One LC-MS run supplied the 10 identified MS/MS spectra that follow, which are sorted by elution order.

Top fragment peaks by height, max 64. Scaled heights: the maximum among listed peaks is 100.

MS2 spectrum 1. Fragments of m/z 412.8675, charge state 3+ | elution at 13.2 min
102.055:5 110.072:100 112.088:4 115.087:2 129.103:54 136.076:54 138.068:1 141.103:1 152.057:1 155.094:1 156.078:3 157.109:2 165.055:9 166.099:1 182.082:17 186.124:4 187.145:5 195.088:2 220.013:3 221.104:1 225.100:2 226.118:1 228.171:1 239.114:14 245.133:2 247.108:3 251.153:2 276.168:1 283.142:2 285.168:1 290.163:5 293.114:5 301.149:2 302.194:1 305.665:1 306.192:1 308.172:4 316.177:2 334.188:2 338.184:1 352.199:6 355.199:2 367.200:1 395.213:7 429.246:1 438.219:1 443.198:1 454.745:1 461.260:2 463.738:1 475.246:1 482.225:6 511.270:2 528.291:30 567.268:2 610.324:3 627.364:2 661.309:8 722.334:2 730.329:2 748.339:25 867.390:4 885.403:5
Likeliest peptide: HTIHSGRHEY [99%]
Precursor error: +0.9 ppm | Source protein: Arrestin domain-containing protein 3 (ARRDC3, Q96B67) | Species: Homo sapiens
Interpreted peaks: imm H = 110.072, imm Y = 136.076, y6 = 748.339, y1 = 182.082, b2 = 239.114, y5 = 661.309, b7²⁺ = 395.213, b3 = 352.199, imm E = 102.055, y7 = 885.403, y2-H2O = 293.114, y7-H2O = 867.390, imm R-NH3 = 112.088, b3-H2O = 334.188, b4²⁺ = 245.133, y6-H2O = 730.329, int. IH = 251.153, int. HS = 225.100, y7²⁺ = 443.198, b8²⁺ = 463.738, b2-H2O = 221.104, int. HSGR = 438.219, int. IHS = 338.184
Probable second peptide in the scan: RQKDVKDGKY (3+), giving b2 = 285.168, y3 = 367.200, y4 = 482.225, b4 = 528.291, y5 = 610.324, b5 = 627.364

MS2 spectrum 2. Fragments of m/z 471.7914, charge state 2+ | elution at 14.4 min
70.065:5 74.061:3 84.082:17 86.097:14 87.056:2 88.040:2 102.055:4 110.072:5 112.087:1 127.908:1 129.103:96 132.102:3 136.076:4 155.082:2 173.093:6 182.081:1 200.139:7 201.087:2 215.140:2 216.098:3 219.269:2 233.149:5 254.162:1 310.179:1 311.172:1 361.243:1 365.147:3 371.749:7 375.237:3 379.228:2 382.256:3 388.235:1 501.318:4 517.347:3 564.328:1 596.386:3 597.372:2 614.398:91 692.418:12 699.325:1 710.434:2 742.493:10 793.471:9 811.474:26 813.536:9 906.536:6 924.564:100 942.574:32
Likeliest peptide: EAKPRKTL [99%]
Precursor error: +2.6 ppm
Interpreted peaks: y5 = 614.398, precursor = 942.574, b7 = 811.474, imm K-NH3 = 84.082, imm L/I = 86.097, b6-H2O = 692.418, y6 = 742.493, b7-H2O = 793.471, y7 = 813.536, int. AK = 200.139, y6²⁺ = 371.749, a2 = 173.093, y2 = 233.149, imm P = 70.065, a1 = 102.055, y5-H2O = 596.386, y4 = 517.347, y1 = 132.102, imm T = 74.061, int. KPR = 382.256, y5-NH3 = 597.372, b6 = 710.434, y2-H2O = 215.140, b2 = 201.087, y3 = 361.243, b3-H2O = 311.172, imm R-NH3 = 112.087, int. PR = 254.162, b5-H2O = 564.328

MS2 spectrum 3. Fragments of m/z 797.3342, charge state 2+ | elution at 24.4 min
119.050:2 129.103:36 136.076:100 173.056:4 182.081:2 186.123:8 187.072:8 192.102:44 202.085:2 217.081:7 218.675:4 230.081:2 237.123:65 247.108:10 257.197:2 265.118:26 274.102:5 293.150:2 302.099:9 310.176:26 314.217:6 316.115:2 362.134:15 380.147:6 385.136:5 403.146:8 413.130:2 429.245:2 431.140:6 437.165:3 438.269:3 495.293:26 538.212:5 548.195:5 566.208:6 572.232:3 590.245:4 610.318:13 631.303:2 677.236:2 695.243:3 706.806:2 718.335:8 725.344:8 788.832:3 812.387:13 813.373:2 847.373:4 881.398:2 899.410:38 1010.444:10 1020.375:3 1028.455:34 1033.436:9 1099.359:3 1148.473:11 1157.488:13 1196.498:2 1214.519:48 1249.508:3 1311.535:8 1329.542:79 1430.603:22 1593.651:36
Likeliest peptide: YTDGEESSDDGKKY [99%]
Precursor error: +3.8 ppm | Source protein: Cilia- and flagella-associated protein 97 (CFAP97, Q9P2B7) | Species: Homo sapiens
Interpreted peaks: imm Y = 136.076, y12 = 1329.542, a2 = 237.123, y11 = 1214.519, y8 = 899.410, precursor = 1593.651, y9 = 1028.455, y4 = 495.293, y2 = 310.176, b2 = 265.118, y13 = 1430.603, b3-H2O = 362.134, y7 = 812.387, y5 = 610.318, y10 = 1157.488, b2-H2O = 247.108, y9-H2O = 1010.444, int. DGE = 302.099, y12-H2O = 1311.535, int. GK = 186.123, y6 = 725.344, int. GE = 187.072, int. TDGE = 403.146, int. TD = 217.081, int. DGEE = 431.140, b5 = 566.208, int. GKK = 314.217, b3 = 380.147, int. TDG = 274.102, a5 = 538.212, b5-H2O = 548.195, int. DG = 173.056, y3 = 438.269, b10 = 1099.359, b6 = 695.243, b4 = 437.165, int. GEE = 316.115, int. DGKK = 429.245, y11-H2O = 1196.498, y8-H2O = 881.398, y1 = 182.081, y2-NH3 = 293.150, int. KK = 257.197, b6-H2O = 677.236

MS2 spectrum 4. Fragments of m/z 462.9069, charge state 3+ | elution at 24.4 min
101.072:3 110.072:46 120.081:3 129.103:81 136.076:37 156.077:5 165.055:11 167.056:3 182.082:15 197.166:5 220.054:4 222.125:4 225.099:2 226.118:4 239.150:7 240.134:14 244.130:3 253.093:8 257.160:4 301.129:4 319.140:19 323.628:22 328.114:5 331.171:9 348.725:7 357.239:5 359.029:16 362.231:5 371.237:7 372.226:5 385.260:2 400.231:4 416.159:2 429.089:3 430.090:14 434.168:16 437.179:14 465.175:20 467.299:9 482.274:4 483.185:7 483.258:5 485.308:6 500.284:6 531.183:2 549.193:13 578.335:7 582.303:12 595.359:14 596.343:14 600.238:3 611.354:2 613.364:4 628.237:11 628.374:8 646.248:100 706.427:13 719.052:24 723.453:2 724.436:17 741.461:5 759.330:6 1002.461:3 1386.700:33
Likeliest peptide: KQKDKLPDDHY [99%]
Precursor error: +3.6 ppm | Source protein: Myotubularin-related protein 13 (SBF2, Q86WG5) | Species: Homo sapiens
Interpreted peaks: y5 = 646.248, imm H = 110.072, imm Y = 136.076, precursor = 1386.700, y5²⁺ = 323.628, int. PDDH = 465.175, y2 = 319.140, b6-NH3 = 724.436, y3 = 434.168, y1 = 182.082, b2-NH3 = 240.134, y4 = 549.193, y5-H2O = 628.237, int. DH = 253.093, b5 = 628.374, b2-H2O = 239.150, b6²⁺ = 371.237, int. KDKL = 485.308, y6 = 759.330, b4 = 500.284, b4-NH3 = 483.258, int. KDK = 372.226, b6 = 741.461, int. PDD = 328.114, b6-H2O²⁺ = 362.231, b2 = 257.160, y2-H2O = 301.129, b4-H2O = 482.274, y8 = 1002.461, b2-H2O²⁺ = 120.081, int. KD = 244.130, imm Q = 101.072, b3 = 385.260, y3-H2O = 416.159, int. DH-CO = 225.099, b6-H2O = 723.453, b5-NH3 = 611.354, y4-H2O = 531.183

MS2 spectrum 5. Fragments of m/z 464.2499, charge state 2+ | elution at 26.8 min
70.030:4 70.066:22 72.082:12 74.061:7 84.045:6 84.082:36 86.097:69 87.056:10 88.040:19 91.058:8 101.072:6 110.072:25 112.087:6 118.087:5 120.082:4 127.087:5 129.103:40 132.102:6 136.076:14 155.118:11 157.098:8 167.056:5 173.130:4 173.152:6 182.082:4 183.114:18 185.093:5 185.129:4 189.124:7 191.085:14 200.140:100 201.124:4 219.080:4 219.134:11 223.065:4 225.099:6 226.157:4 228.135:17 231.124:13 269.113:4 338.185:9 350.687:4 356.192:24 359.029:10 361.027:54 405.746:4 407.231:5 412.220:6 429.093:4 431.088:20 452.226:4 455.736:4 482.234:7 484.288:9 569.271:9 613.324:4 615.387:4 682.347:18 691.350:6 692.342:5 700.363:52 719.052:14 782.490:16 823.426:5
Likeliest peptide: NLSEKHSL [99%]
Precursor error: +3.3 ppm | Source protein: ATPase family AAA domain-containing protein 5 (ATAD5, Q96QE3) | Species: Homo sapiens
Interpreted peaks: a2 = 200.140, imm L/I = 86.097, y6 = 700.363, imm K-NH3 = 84.082, imm H = 110.072, y3 = 356.192, y6-H2O = 682.347, b2 = 228.135, y2 = 219.134, a1 = 87.056, y3-H2O = 338.185, y4 = 484.288, int. SEKH = 482.234, int. HS = 225.099, b6-H2O = 691.350, y1 = 132.102, imm E-H2O = 84.045, y7²⁺ = 407.231, b6-NH3 = 692.342, y6²⁺ = 350.687, y5 = 613.324, precursor-NH3²⁺ = 455.736, y2-H2O = 201.124

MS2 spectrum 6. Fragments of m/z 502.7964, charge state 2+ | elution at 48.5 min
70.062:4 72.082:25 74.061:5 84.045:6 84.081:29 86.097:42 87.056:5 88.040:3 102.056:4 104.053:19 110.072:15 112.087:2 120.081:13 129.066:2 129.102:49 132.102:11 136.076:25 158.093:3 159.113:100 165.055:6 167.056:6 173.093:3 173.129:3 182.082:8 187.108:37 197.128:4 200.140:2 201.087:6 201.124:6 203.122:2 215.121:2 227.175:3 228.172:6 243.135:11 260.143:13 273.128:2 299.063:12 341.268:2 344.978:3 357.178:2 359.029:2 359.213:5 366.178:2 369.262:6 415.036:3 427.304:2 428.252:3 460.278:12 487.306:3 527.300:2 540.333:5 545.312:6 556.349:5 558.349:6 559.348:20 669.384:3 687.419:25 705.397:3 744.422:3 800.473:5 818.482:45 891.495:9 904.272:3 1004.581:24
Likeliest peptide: SVMKVKAEL [98%]
Precursor error: +4.6 ppm | Source protein: Adenylosuccinate lyase (ADSL, P30566) | Species: Homo sapiens
Interpreted peaks: a2 = 159.113, y7 = 818.482, imm L/I = 86.097, b2 = 187.108, imm K-NH3 = 84.081, imm V = 72.082, precursor = 1004.581, y5 = 559.348, imm M = 104.053, int. MK = 260.143, y4 = 460.278, y1 = 132.102, y2-H2O = 243.135, imm E-H2O = 84.045, b5 = 545.312, int. AE = 201.087, int. KV = 228.172, int. VMK = 359.213, y7-H2O = 800.473, imm E = 102.056, int. MKVK = 487.306, int. VKAE = 428.252, int. AE-CO = 173.093, b5-H2O = 527.300, int. KVKA = 427.304, int. KA = 200.140

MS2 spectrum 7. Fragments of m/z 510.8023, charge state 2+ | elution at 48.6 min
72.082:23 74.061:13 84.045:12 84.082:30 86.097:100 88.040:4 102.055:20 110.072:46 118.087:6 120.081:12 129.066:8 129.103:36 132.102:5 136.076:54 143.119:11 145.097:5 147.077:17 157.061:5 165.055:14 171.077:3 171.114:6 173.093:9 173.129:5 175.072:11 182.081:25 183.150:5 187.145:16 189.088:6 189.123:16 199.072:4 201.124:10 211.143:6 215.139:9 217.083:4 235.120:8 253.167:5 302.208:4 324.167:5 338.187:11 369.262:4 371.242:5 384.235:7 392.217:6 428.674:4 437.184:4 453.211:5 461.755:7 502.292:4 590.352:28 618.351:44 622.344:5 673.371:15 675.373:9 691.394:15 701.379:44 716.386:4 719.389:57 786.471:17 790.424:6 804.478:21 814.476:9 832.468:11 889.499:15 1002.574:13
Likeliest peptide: LRNPHTLGL [99%]
Precursor error: +2.4 ppm | Source protein: Zinc finger protein 703 (ZNF703, Q9H7S9) | Species: Homo sapiens
Interpreted peaks: imm L/I = 86.097, b6 = 719.389, imm H = 110.072, b6-H2O = 701.379, b5 = 618.351, a5 = 590.352, y2 = 189.123, b8 = 889.499, imm T = 74.061, b7-H2O = 814.476, b3 = 384.235, y2-H2O = 171.114, y1 = 132.102, b2-NH3 = 253.167, y3 = 302.208, precursor-NH3²⁺ = 502.292

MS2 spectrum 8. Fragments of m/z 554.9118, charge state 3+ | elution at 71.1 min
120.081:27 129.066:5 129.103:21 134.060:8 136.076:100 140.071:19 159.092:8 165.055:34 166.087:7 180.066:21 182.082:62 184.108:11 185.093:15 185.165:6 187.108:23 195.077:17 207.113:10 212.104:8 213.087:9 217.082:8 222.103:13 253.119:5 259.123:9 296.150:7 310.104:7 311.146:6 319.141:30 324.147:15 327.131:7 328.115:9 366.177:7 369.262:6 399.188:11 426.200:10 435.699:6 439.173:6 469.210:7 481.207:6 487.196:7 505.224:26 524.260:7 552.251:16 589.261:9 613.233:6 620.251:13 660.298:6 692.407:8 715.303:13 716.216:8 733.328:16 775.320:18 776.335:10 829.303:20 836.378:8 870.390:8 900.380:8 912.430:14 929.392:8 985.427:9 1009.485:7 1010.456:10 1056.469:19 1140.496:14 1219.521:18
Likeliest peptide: QTDVYADHLDWHY [99%]
Precursor error: +1.5 ppm | Source protein: Pre-mRNA cleavage complex 2 protein Pcf11 (PCF11, O94913) | Species: Homo sapiens
Interpreted peaks: imm Y = 136.076, y1 = 182.082, y2 = 319.141, y3 = 505.224, y8 = 1056.469, b7-H2O = 775.320, y9 = 1219.521, y5 = 733.328, int. WH = 324.147, b10-H2O = 1140.496, y4 = 620.251, b4-H2O = 426.200, b3-NH3 = 328.115, y7 = 985.427, b5-H2O = 589.261, b2-NH3 = 213.087, int. TD = 217.082, imm W = 159.092, b2-H2O = 212.104, y6 = 870.390, int. YADH = 487.196, b3-H2O = 327.131, int. DHL = 366.177, int. WH-CO = 296.150, int. DHLD = 481.207, int. DWH = 439.173, y6²⁺ = 435.699, b6-H2O = 660.298

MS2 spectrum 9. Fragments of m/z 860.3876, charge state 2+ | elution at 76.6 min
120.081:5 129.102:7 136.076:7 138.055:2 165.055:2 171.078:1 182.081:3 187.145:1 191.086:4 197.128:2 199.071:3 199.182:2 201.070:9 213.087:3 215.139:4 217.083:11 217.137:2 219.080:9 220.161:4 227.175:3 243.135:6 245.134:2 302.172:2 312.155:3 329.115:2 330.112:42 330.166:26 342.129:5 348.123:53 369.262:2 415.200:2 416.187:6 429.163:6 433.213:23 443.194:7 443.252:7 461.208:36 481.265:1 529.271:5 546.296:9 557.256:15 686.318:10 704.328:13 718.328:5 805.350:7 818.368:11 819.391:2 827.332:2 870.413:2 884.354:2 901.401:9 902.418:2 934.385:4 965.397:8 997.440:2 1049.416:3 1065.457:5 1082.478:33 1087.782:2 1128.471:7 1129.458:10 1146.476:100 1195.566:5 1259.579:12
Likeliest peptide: MSEILPDESKFNM(ox)Y [99%]
Precursor error: +4.4 ppm | Source protein: Peroxisomal ATPase PEX1 (PEX1, O43933) | Species: Homo sapiens
Interpreted peaks: y9 = 1146.476, b3 = 348.123, b3-H2O = 330.112, b4 = 461.208, y9-CH4SO = 1082.478, int. SEI = 330.166, a4 = 433.213, b10-NH3²⁺ = 557.256, int. PDESKF = 704.328, y10 = 1259.579, int. SE = 217.083, y9-NH3 = 1129.458, b2 = 219.080, b2-H2O = 201.070, y6 = 805.350, b4-H2O = 443.194, y9-H2O = 1128.471, imm Y = 136.076, int. SEIL = 443.252, int. EI = 243.135, int. PDES = 429.163, int. PDE = 342.129, y5 = 718.328, imm F = 120.081, y10-CH4SO = 1195.566, int. EI-CO = 215.139, y7 = 934.385, a2 = 191.086, y8 = 1049.416, int. SE-H2O = 199.071, int. SEI-H2O = 312.155, y1 = 182.081, int. IL = 227.175, int. PD = 213.087, int. IL-CO = 199.182, y2 = 329.115

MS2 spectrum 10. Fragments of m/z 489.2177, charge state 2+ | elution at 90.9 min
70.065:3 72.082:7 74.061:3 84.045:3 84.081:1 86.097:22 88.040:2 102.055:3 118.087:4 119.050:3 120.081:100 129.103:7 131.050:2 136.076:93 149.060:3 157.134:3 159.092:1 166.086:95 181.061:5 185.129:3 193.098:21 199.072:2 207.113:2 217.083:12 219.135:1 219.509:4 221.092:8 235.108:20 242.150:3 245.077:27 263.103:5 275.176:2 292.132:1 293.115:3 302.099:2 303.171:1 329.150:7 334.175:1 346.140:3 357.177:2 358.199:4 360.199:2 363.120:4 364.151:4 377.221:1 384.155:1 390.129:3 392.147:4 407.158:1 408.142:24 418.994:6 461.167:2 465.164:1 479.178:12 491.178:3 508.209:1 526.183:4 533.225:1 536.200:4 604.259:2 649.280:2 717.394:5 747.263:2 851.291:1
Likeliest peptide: DEYAIGYF [95%]
Precursor error: +3.1 ppm
Interpreted peaks: imm F = 120.081, y1 = 166.086, imm Y = 136.076, b2 = 245.077, b3 = 408.142, imm L/I = 86.097, int. GY-CO = 193.098, int. YA = 235.108, b4 = 479.178, a2 = 217.083, int. GY = 221.092, y2 = 329.150, int. EYA = 364.151, int. EYA-H2O = 346.140, imm E = 102.055, int. AI = 185.129, int. AI-CO = 157.134, imm E-H2O = 84.045, int. EY = 293.115, int. AIG = 242.150, b3-H2O = 390.129, int. YA-CO = 207.113, a1 = 88.040, b4-H2O = 461.167, b6 = 649.280, int. IGY = 334.175

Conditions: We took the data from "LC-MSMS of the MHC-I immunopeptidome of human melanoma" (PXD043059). The specimen is from Homo sapiens. Conditions of this sample: extract: MHC class I immunoprecipitated peptides. Undigested sample; no protease applied. The instrument in this experiment was orbitrap.